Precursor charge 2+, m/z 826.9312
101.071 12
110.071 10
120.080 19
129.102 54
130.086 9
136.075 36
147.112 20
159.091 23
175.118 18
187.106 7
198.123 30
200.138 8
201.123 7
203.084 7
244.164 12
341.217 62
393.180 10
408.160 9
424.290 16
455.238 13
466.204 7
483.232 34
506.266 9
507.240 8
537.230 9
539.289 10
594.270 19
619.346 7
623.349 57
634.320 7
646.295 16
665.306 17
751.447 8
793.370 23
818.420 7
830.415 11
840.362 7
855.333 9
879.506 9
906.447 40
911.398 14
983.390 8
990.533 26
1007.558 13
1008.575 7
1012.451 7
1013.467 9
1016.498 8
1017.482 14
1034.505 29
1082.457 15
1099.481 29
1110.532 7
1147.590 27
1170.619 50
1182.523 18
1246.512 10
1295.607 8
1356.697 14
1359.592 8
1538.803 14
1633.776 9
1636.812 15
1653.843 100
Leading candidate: IKC(+47.98)LLQIQASSGESK
Certainty: likely
Fragment assignments: 101.071 immonium Q | 129.102 y1-H2O | 130.086 y1-NH3 | 147.112 y1 | 393.180 b3 | 506.266 b4 | 507.240 y5 | 594.270 y6 | 619.346 b5 | 665.306 y7 | 793.370 y8 | 818.420 precursor-NH3++ | 906.447 y9 | 1016.498 y10-H2O | 1017.482 y10-NH3 | 1034.505 y10 | 1147.590 y11

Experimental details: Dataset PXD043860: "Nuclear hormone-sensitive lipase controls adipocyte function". This sample is of Homo sapiens origin. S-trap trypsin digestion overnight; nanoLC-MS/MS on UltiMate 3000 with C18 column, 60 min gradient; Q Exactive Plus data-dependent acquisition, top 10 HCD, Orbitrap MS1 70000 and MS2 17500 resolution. Protease for the digest: trypsin. The software merged each recognised isotope cluster into one peak at charge 1.